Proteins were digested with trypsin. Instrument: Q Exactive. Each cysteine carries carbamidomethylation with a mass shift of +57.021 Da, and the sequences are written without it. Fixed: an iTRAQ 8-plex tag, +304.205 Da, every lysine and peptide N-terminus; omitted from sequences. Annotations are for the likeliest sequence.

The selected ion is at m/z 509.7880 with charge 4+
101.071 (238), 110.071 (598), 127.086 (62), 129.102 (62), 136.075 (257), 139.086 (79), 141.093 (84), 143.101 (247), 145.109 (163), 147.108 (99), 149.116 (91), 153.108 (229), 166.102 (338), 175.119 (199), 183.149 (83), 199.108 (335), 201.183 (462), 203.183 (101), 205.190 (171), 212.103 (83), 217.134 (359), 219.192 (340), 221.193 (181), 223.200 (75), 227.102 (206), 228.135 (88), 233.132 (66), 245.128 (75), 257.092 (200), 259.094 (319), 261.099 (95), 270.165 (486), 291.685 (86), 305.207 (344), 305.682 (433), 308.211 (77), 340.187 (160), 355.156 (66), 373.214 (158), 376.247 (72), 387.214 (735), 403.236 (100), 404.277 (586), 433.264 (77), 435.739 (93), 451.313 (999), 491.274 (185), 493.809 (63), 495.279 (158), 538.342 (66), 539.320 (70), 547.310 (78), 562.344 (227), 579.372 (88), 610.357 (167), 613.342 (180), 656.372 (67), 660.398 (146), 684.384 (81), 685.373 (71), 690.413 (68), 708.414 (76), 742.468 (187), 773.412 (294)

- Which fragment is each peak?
  101.071 (immonium Q), 110.071 (immonium H), 136.075 (immonium Y), 270.165 (b2++), 305.682 (b3++), 355.156 (int(PEQ)), 387.214 (b4++), 403.236 (y4++), 435.739 (b5++), 451.313 (y1), 539.320 (b2), 562.344 (y2-NH3), 579.372 (y2), 610.357 (b3), 708.414 (y3), 773.412 (b4)

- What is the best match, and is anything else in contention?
  PHAYPFLTPEQK, high, 99%

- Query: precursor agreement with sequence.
  Calculation gives m/z 509.7911, hence an error of -6.0 ppm.

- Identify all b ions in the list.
  b2, b3, b4 and b5.

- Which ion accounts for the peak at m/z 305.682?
  The ion observed at m/z 305.682 is b3++. It represents the first 3 residues (PHA), charge 2+.

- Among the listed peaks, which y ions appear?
  y1, y2, y3 and y4.